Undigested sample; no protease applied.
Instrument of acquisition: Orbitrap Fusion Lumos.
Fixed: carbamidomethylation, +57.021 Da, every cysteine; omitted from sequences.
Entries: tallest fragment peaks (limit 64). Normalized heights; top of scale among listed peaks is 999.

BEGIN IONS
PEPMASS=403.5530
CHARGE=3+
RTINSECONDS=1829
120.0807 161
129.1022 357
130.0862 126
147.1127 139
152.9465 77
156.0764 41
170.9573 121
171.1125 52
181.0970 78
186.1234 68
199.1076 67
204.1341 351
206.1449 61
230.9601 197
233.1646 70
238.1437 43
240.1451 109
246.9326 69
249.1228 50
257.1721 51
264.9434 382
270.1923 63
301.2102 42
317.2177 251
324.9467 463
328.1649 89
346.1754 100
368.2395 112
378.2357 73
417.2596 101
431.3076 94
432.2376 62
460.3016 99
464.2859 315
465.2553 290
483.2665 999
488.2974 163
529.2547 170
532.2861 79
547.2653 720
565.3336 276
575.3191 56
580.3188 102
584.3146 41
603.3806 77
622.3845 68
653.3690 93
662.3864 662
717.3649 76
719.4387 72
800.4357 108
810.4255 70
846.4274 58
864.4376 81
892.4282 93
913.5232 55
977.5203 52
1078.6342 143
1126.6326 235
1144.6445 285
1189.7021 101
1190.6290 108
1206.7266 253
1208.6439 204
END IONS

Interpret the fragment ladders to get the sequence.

Precursor m/z 403.5530 at 3+ works out to 1207.637 Da neutral mass.

y fragments, read from the C-terminus, starting with one water and one proton (19.018):
y1 147.1127: +128.0949 = K
y2 204.1341: +57.0214 = G
y3 317.2177: +113.0836 = L/I
y4 464.2859: +147.0682 = F
y5 565.3336: +101.0477 = T
y6 662.3864: +97.0528 = P
End of the y ladder to MH+: 546.26 = unidentified residues

b series | from N-terminus | start H+ (1.007):
b ion 432.2376: +431.2303 = unidentified residues
b ion 547.2653: +115.0277 = D
b ion 892.4282: +345.1629 = unidentified residues
Subtracting water and the last b ion from MH+: 298.21 = unidentified residues

These steps get as far as [431.2303 Da]DPTFLGK, leaving the gaps open. Mass does not tell L from I, so L stands for either.

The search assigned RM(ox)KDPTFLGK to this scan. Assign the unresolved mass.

- RM(ox)K: calculated 431.231, observed 431.2303
The peptide's calculated mass is 1207.638 Da.

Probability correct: 0.99
Fragment ions:
ion	m/z
b4-CH4SO	483.27
b4	547.27
y6	662.39
y1-H2O	129.10
y2	204.13
y4	464.29
y5	565.33
y3	317.22
prec	1208.64
b4-H2O	529.25
immonium F	120.08
y1	147.11
y1-NH3	130.09
b3-CH4SO	368.24
b2-CH4SO	240.15
b5-CH4SO	580.32
PTF internal	346.18
b7	892.43
PTF-H2O internal	328.16
a7	864.44
y2-H2O	186.12
b3	432.24